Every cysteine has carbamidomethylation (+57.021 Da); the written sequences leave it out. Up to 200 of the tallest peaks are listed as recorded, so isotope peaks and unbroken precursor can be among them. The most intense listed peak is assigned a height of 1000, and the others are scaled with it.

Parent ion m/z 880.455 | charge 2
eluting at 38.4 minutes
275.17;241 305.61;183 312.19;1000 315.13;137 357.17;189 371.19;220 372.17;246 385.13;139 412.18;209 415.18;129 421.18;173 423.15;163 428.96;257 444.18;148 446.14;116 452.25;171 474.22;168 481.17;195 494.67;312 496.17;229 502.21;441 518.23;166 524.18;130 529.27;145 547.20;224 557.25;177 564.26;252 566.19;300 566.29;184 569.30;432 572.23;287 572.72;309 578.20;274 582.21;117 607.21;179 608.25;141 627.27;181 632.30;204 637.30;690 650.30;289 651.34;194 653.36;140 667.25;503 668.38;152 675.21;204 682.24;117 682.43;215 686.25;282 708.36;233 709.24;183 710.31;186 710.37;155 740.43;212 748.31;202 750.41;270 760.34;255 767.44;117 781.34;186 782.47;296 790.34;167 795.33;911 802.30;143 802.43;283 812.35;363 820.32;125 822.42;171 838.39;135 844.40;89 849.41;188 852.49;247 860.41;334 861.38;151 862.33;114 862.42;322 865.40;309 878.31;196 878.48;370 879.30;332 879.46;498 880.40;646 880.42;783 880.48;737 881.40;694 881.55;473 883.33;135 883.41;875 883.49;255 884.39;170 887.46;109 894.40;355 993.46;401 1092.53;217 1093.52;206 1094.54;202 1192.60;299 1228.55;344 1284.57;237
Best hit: AIAANQVVVVSGETGCGK (90%)
Modifications: only the fixed ones | Elemental formula: C73H126N22O26S | Calculated mass: 1758.8934 Da | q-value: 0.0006
Ions assigned: 421.18 y_4, 569.30 b_6, 651.34 b_7-NH3, 750.41 b_8-NH3, 767.44 b_8, 795.33 y_8, 894.40 y_9, 993.46 y_10, 1092.53 y_11

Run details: Sample from Arabidopsis thaliana. Protease used: trypsin. The mass spectrometer used for acquisition was maXis.